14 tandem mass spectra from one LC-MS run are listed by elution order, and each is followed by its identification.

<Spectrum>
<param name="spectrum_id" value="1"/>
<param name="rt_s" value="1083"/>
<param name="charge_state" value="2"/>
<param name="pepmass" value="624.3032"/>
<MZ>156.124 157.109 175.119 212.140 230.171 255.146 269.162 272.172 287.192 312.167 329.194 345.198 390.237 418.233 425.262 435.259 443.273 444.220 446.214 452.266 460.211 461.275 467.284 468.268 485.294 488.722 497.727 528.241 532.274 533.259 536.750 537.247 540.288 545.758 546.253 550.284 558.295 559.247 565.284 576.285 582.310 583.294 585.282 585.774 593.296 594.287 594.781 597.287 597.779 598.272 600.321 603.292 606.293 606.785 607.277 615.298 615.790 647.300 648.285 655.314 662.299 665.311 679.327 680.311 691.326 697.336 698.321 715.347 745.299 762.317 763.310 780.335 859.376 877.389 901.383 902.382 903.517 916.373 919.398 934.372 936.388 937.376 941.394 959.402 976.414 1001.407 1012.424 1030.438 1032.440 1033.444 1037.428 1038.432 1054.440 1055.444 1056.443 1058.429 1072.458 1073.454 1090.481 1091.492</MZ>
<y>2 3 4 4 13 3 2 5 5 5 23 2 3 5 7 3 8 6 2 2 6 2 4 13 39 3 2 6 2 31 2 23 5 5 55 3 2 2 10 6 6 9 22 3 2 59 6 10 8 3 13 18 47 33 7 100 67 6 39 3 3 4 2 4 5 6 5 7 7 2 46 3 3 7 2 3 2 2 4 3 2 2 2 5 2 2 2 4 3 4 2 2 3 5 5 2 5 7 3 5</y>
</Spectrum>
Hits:
* (tmt)-GMDDDRGPR | 99%
Mass error: -0.7 ppm; Bonds covered: 8 of 8
Ions assigned:
157.109,y1-H2O
175.119,y1
230.171,tag ion
255.146,y2-NH3
272.172,y2
287.192,b1
312.167,y3-NH3
329.194,y3
390.237,a2
418.233,b2
460.211,b6(2+)
467.284,y4-H2O
468.268,y4-NH3
485.294,y4
488.722,b7(2+)
528.241,b8-H2O(2+)
533.259,b3
537.247,b8(2+)
582.310,y5-H2O
583.294,y5-NH3
600.321,y5
615.298,precursor-H2O(2+)
615.790,precursor-NH3(2+)
648.285,b4
697.336,y6-H2O
698.321,y6-NH3
715.347,y6
745.299,b5-H2O
763.310,b5
902.382,b6-NH3
959.402,b7-NH3

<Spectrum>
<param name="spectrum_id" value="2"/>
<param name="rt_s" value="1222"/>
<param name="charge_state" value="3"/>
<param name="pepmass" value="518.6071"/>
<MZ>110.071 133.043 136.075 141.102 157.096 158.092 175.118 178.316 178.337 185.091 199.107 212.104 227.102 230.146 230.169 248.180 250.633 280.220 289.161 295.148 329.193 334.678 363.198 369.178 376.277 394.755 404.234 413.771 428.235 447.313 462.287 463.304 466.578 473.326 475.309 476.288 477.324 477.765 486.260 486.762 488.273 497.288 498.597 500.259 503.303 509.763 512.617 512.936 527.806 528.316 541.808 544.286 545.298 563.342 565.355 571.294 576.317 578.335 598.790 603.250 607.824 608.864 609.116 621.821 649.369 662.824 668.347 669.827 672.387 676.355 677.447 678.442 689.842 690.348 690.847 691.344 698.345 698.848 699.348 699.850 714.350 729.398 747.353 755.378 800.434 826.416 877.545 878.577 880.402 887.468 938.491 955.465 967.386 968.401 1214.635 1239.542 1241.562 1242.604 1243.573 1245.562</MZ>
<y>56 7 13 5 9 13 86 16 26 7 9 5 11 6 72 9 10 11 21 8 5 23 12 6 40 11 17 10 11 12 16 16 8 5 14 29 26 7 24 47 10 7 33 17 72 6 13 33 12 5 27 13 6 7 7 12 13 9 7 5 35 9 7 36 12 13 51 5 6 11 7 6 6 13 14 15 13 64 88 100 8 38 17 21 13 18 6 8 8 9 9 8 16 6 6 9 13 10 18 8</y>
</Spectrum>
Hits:
* (tmt)-K(tmt)GGSYMC(cam)HR | 98%
Mass error: -0.9 ppm; Bonds covered: 6 of 8
Ions assigned:
110.071,imm H
133.043,imm C(cam)
136.075,imm Y
158.092,y1-NH3
175.118,y1
230.169,tag ion
295.148,y2-NH3
394.755,b4(2+)
476.288,b5(2+)
512.936,precursor-NH3(3+)
541.808,b6(2+)
603.250,y4
621.821,b7(2+)
690.348,b8(2+)
690.847,b8(2+) M+1
691.344,b8(2+) M+2
967.386,y8

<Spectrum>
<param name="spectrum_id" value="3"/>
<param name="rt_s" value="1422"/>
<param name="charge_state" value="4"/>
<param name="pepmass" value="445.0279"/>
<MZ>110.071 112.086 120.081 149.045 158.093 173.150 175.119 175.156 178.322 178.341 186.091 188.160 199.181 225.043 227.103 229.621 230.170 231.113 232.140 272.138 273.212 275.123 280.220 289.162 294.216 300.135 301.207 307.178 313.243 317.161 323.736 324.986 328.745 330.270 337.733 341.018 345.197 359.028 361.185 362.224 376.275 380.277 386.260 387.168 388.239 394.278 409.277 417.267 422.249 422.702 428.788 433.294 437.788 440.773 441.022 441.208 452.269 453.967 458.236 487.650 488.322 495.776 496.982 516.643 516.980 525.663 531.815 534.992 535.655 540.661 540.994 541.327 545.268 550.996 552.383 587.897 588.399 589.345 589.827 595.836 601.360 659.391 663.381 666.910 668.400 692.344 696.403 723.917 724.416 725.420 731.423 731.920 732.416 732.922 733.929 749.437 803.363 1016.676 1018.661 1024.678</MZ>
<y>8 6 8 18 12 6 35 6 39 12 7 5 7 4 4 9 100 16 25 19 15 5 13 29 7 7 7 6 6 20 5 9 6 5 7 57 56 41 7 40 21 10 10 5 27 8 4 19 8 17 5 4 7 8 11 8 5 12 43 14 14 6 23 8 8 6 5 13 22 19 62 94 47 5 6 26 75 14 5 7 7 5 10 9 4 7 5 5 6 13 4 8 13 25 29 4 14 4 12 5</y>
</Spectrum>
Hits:
* (tmt)-K(tmt)SLSQK(tmt)ENR | 90%
Mass error: -0.1 ppm; Bonds covered: 8 of 8
Ions assigned:
112.086,imm R-NH3
158.093,y1-NH3
175.119,y1
230.170,tag ion
272.138,y2-NH3
289.162,y2
294.216,b1(2+)
337.733,b2(2+)
388.239,y4(2+)
394.278,b3(2+)
428.788,b4-H2O(2+)
437.788,b4(2+)
440.773,precursor-NH3(4+)
441.022,precursor-NH3(4+) M+1
452.269,y5(2+)
453.967,b6(3+)
495.776,y6(2+)
496.982,b7(3+)
534.992,b8(3+)
595.836,y8(2+)

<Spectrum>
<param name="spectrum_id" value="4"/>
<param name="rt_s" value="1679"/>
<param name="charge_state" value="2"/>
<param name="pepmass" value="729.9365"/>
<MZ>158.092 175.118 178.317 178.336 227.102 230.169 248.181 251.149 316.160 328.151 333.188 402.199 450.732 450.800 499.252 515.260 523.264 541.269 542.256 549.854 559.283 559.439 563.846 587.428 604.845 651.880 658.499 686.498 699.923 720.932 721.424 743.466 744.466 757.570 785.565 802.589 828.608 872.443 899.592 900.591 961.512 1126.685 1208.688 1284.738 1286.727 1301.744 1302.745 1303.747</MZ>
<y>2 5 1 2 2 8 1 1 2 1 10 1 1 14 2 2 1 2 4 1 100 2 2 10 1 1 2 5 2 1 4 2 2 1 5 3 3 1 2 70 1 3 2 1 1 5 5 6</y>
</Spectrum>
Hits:
* (tmt)-K(tmt)VVDPETGR | 99%
Mass error: -1.6 ppm; Bonds covered: 6 of 8
Ions assigned:
158.092,y1-NH3
175.118,y1
227.102,internal PE
230.169,tag ion
316.160,y3-NH3
328.151,internal PET
333.188,y3
450.800,b4(2+)
541.269,y5-H2O
542.256,y5-NH3
559.283,y5
563.846,b6(2+)
587.428,b1
658.499,a2
686.498,b2
720.932,precursor-H2O(2+)
721.424,precursor-NH3(2+)
757.570,a3
785.565,b3
872.443,y8
900.591,b4
1126.685,b6

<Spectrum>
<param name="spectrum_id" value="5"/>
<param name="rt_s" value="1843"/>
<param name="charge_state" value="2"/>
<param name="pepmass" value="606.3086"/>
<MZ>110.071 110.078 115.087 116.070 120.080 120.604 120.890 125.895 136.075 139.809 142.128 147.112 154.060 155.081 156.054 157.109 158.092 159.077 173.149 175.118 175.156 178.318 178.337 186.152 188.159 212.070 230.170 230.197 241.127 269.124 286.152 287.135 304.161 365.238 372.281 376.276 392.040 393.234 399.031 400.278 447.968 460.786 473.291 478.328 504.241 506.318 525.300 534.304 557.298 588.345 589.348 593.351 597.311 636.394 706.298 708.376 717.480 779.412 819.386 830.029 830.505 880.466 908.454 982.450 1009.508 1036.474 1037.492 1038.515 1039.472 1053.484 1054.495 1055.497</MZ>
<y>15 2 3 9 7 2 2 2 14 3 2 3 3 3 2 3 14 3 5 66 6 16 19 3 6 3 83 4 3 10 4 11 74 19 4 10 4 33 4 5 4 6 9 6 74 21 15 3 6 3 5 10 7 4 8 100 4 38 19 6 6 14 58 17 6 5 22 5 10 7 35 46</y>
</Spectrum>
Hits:
* (tmt)-YLSDAEER | 99%
Mass error: -0.5 ppm; Bonds covered: 7 of 7
Ions assigned:
136.075,imm Y
157.109,y1-H2O
158.092,y1-NH3
175.118,y1
230.170,tag ion
286.152,y2-H2O
287.135,y2-NH3
304.161,y2
365.238,a1
393.234,b1
478.328,a2
504.241,y4
506.318,b2
593.351,b3
706.298,y6
708.376,b4
779.412,b5
819.386,y7
880.466,a6
908.454,b6
1009.508,a7
1037.492,b7

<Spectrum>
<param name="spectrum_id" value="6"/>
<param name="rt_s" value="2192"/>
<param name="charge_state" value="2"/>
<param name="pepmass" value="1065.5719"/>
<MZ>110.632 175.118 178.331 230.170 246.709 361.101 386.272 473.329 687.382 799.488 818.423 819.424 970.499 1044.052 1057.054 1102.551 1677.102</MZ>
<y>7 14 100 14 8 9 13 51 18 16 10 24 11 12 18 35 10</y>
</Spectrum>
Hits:
* (tmt)-RWDQTADQTPGATPK(tmt) | 90%
Mass error: +1.0 ppm; Bonds covered: 5 of 14
Ions assigned:
230.170,tag ion
386.272,b1
473.329,y2
687.382,b3
799.488,y6
970.499,b6-NH3
1057.054,precursor-NH3(2+)
1102.551,b7

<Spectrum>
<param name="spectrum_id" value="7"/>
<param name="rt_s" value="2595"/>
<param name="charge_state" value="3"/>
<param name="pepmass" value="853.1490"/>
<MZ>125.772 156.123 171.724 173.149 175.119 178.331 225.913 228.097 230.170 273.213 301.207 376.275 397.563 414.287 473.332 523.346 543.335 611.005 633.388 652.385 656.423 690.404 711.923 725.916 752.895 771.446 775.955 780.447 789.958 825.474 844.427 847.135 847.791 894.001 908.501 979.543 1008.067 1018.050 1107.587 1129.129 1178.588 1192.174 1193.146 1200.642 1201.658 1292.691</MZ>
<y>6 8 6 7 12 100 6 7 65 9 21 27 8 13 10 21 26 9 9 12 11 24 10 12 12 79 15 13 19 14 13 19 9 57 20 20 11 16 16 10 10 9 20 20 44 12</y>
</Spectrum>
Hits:
* (tmt)-ALELDHK(tmt)NAQAQQEFK(tmt) | 99%
Mass error: -0.7 ppm; Bonds covered: 15 of 15
Ions assigned:
230.170,tag ion
273.213,a1
301.207,b1
376.275,y1
414.287,b2
523.346,y2
543.335,b3
633.388,b7(2+)
652.385,y3
656.423,b4
690.404,b8(2+)
725.916,b9(2+)
771.446,b5
780.447,y4
789.958,b10(2+)
825.474,b11(2+)
847.135,precursor-H2O(3+)
894.001,y11(2+)
908.501,b6
979.543,y6
1008.067,y13(2+)
1018.050,b14(2+)
1107.587,y7
1129.129,y15(2+)
1292.691,y9

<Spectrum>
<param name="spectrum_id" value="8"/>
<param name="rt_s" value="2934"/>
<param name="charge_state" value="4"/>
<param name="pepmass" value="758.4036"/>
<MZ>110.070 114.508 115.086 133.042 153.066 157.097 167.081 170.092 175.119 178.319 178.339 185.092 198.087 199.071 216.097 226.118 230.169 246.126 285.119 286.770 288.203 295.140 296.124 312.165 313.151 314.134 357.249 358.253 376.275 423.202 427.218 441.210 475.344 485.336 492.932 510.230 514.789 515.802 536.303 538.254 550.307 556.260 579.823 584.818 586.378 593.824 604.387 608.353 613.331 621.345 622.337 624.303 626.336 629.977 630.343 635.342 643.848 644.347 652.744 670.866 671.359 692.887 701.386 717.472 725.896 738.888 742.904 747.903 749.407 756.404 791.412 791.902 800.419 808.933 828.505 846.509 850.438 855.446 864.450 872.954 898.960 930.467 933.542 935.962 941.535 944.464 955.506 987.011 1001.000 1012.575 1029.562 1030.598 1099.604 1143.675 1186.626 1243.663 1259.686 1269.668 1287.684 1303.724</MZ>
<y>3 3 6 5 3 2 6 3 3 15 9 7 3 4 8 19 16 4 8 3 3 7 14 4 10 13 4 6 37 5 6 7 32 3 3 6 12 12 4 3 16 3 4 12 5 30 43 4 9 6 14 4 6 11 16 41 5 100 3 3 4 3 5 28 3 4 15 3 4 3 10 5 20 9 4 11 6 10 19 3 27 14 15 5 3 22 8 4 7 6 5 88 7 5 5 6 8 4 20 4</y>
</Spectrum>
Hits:
* (tmt)-VRPSTGNSASTPQSQC(cam)LPSEIEVK(tmt) | 99%
Mass error: -0.1 ppm; Bonds covered: 16 of 23
Ions assigned:
133.042,imm C(cam)
157.097,internal PS-CO
167.081,internal PS-H2O
185.092,internal PS
198.087,internal QS-H2O
216.097,internal QS
226.118,internal PQ
230.169,tag ion
295.140,internal PQS-H2O
296.124,internal PSE-H2O
313.151,internal PQS
314.134,internal PSE
376.275,y1
427.218,internal LPSE
441.210,internal PQSQ
475.344,y2
485.336,b2
514.789,b8(2+)
515.802,y7(2+)
550.307,b9(2+)
556.260,internal PSEIE
584.818,b10-H2O(2+)
586.378,y3-H2O
593.824,b10(2+)
604.387,y3
635.342,b11-H2O(2+)
643.848,y9-NH3(2+)
644.347,b11(2+)
717.472,y4
747.903,b13-H2O(2+)
791.412,b14-H2O(2+)
791.902,b14-NH3(2+)
800.419,b14(2+)
828.505,y5-H2O
846.509,y5
855.446,b15-H2O(2+)
864.450,b15(2+)
933.542,y6
941.535,b7
944.464,b16(2+)
1001.000,b17(2+)
1012.575,y7-H2O
1030.598,y7
1099.604,b9
1143.675,y8
1186.626,b10
1259.686,a11
1269.668,b11-H2O
1287.684,b11
1303.724,y9

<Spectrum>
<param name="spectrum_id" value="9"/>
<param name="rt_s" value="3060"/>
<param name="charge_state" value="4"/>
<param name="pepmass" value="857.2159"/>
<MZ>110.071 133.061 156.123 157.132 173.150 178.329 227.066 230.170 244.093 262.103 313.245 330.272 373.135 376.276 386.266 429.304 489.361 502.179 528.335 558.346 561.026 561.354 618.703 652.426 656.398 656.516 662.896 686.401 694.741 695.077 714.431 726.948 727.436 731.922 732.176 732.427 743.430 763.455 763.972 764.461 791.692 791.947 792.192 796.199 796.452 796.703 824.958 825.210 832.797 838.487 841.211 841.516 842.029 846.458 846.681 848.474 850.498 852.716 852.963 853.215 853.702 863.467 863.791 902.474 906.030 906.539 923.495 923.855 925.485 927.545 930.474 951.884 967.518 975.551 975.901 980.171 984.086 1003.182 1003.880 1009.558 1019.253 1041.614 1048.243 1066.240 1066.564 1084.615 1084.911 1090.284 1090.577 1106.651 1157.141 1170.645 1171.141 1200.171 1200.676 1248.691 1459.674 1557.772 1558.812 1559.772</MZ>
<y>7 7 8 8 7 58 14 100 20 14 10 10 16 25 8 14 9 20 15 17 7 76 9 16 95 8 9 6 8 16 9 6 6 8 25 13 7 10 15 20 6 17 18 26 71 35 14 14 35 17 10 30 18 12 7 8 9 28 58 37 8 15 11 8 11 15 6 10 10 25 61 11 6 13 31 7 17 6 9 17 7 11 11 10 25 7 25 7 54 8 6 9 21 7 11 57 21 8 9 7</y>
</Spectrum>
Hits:
* (ac)-SDQEAK(tmt)PSTEDLGDK(tmt)K(tmt)EGEYIK(tmt) | 99%
Mass error: -1.2 ppm; Bonds covered: 17 of 21
Ions assigned:
227.066,b2-H2O
230.170,tag ion
373.135,b3
376.276,y1
489.361,y2
502.179,b4
558.346,internal EAK(tmt)
561.354,y8(3+)
618.703,y10(3+)
652.426,y3
656.398,y11(3+)
662.896,y7(2+)
686.401,internal QEAK(tmt)
694.741,y12(3+)
695.077,y12(3+) M+1
763.455,y4-H2O
796.199,y20(4+)
796.452,y20(4+) M+1
796.703,y20(4+) M+2
824.958,y21(4+)
825.210,y21(4+) M+1
832.797,y16(3+)
838.487,y5
841.516,y8(2+)
852.716,precursor-H2O(4+)
852.963,precursor-NH3(4+)
853.215,precursor-NH3(4+) M+1
863.467,b17(3+)
902.474,a6
925.485,b19(3+)
927.545,y10(2+)
930.474,b6
951.884,y17(3+)
967.518,y6
975.551,y18(3+)
984.086,y11(2+)
1041.614,y12(2+)
1200.171,y15(2+)
1200.676,y15(2+) M+1
1248.691,y16(2+)
1459.674,b11

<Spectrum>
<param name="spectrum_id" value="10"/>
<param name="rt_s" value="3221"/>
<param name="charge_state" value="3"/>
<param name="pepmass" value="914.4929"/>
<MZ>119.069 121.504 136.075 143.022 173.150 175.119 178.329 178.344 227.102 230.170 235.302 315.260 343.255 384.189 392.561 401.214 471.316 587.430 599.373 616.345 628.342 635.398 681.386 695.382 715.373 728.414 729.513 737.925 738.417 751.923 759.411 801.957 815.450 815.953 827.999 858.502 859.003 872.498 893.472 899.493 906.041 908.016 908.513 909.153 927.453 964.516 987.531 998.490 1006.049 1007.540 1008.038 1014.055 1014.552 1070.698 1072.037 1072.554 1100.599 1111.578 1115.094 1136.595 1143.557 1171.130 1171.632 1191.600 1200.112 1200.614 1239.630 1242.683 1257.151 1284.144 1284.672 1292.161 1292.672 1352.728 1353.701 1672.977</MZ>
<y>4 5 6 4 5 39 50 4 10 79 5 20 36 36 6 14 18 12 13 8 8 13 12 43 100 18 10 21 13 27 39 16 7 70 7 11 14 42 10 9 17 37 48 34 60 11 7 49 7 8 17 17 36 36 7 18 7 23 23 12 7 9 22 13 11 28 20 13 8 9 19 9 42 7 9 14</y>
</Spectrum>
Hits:
* (tmt)-IQQESGC(cam)K(tmt)IQIAPDSGGLPER | 99%
Mass error: -0.5 ppm; Bonds covered: 14 of 20
Ions assigned:
175.119,y1
227.102,internal PE
230.170,tag ion
315.260,a1
343.255,b1
384.189,y3-NH3
401.214,y3
471.316,b2
599.373,b3
628.342,y6
695.382,b8(2+)
715.373,y7
728.414,b4
751.923,b9(2+)
815.450,b5
815.953,b10(2+)
872.498,b11(2+)
899.493,b12-NH3(2+)
908.016,b12(2+)
908.513,b12(2+) M+1
927.453,y9
998.490,y10
1007.540,y17(2+)
1008.038,y17(2+) M+1
1014.055,b14(2+)
1014.552,b14(2+) M+1
1111.578,y11
1171.130,b18(2+)
1171.632,b18(2+) M+1
1191.600,y20-NH3(2+)
1200.112,y20(2+)
1200.614,y20(2+) M+1
1239.630,y12
1352.728,y13

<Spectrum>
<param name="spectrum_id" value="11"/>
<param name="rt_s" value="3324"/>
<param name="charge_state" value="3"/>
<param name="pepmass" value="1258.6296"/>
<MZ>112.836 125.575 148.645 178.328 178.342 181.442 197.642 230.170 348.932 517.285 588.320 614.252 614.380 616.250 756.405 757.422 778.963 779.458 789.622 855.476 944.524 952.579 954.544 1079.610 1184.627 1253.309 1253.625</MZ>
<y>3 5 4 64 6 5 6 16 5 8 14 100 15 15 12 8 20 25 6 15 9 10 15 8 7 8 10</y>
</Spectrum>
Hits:
* (tmt)-GTEAPAVVTEEEDDDEETAPPVIAPRPDHTK(tmt) | 90%
Mass error: -0.4 ppm; Bonds covered: 9 of 30
Ions assigned:
230.170,tag ion
517.285,b3
588.320,b4
614.380,y3
756.405,b6
778.963,y12(2+)
779.458,y12(2+) M+1
855.476,b7
954.544,b8
1079.610,y7
1184.627,b10

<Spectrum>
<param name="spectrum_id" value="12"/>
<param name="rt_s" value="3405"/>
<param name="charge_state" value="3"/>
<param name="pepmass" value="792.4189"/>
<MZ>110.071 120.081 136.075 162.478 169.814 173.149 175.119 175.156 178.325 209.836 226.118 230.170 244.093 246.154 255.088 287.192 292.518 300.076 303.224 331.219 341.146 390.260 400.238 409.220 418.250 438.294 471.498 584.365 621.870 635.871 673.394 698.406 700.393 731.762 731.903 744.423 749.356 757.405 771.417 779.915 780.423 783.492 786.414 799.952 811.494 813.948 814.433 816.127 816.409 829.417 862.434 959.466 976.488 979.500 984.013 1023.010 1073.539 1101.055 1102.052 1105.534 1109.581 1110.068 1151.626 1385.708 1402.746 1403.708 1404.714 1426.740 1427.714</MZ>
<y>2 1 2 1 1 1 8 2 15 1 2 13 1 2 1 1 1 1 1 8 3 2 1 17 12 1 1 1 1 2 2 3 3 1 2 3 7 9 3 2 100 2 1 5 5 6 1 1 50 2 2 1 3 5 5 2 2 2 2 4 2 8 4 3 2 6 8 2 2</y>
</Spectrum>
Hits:
* (tmt)-TSPWDPK(tmt)ENLPQDYAR | 99%
Mass error: +1.1 ppm; Bonds covered: 11 of 15
Ions assigned:
136.075,imm Y
175.119,y1
226.118,internal PQ
230.170,tag ion
244.093,internal EN
246.154,y2
303.224,a1
331.219,b1
341.146,internal PQD
390.260,a2
400.238,b2-H2O
409.220,y3
418.250,b2
635.871,b7(2+)
698.406,internal PK(tmt)EN
700.393,b8(2+)
731.903,y10(2+)
749.356,y6
757.405,b9(2+)
771.417,y11-H2O(2+)
780.423,y11(2+)
786.414,precursor-H2O(3+)
813.948,b10(2+)
816.409,b5
829.417,y12-NH3(2+)
862.434,y7
959.466,y8-NH3
976.488,y8
979.500,y14(2+)
984.013,b13(2+)
1023.010,y15(2+)
1101.055,b15(2+)
1105.534,y9

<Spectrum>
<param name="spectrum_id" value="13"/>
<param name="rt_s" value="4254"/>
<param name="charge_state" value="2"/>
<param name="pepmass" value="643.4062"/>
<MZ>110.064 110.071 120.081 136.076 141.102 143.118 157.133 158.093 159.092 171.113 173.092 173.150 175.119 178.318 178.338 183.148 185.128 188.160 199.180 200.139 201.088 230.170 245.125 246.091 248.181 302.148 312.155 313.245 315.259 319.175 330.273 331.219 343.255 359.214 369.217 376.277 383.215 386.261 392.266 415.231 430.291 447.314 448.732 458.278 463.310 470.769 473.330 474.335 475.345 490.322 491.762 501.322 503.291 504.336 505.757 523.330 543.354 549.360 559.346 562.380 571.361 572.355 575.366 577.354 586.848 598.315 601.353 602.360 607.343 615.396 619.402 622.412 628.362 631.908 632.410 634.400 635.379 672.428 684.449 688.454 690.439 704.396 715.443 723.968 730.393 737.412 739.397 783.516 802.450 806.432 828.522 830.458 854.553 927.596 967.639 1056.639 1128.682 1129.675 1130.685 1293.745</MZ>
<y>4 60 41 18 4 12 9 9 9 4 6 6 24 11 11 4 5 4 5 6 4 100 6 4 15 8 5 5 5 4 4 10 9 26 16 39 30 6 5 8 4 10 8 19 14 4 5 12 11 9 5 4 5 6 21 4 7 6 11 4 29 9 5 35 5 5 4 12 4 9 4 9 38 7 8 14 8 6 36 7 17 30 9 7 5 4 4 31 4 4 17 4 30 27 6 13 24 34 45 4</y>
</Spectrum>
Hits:
* (tmt)-EVLLVALGSR | 99%
Mass error: +0.8 ppm; Bonds covered: 8 of 9
Ions assigned:
158.093,y1-NH3
175.119,y1
230.170,tag ion
245.125,y2-NH3
302.148,y3-NH3
319.175,y3
331.219,a1
359.214,b1
415.231,y4-NH3
430.291,a2
458.278,b2
503.291,y5
571.361,b3
602.360,y6
634.400,precursor-H2O(2+)
684.449,b4
715.443,y7
783.516,b5
828.522,y8
854.553,b6
927.596,y9
967.639,b7
Looks chimeric with: (tmt)-IFSIIAEGEMHEAIK(tmt)HEDPC(cam)AK(tmt), 5+, precursor 643.35. Ions: y1 376.277, y2 447.314, b2 490.322, b3 577.354, y3 607.343, b4 690.439, y4 704.396

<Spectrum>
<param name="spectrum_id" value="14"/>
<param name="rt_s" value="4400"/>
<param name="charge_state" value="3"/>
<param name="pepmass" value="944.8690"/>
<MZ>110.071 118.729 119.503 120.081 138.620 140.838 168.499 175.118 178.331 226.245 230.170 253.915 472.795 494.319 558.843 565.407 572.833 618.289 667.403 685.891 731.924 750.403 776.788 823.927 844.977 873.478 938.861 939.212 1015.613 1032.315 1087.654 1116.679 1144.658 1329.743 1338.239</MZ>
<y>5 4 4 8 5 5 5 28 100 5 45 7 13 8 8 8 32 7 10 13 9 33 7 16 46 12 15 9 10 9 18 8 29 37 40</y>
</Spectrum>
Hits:
* (tmt)-K(tmt)VEEAEPEEFVVEK(tmt)VLDR | 90%
Mass error: -1.3 ppm; Bonds covered: 8 of 17
Ions assigned:
120.081,imm F
175.118,y1
230.170,tag ion
472.795,b4(2+)
572.833,b6(2+)
667.403,y9(2+)
685.891,b8(2+)
731.924,y10(2+)
750.403,b9(2+)
823.927,b10(2+)
844.977,y12(2+)
873.478,b11(2+)
938.861,precursor-H2O(3+)
1015.613,b5
1087.654,y7
1144.658,b6
1329.743,b17(2+)

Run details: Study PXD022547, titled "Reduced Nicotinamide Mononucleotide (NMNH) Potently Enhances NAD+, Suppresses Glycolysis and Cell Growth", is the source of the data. In terms of species, the sample is from Homo sapiens. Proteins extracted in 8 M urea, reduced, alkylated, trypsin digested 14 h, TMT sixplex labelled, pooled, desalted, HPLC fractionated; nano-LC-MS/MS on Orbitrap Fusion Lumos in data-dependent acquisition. Experimental condition: material: cultured cells. Enzyme used for proteolysis: trypsin. For these measurements the instrument was Orbitrap Fusion Lumos and fragmentation was done by HCD.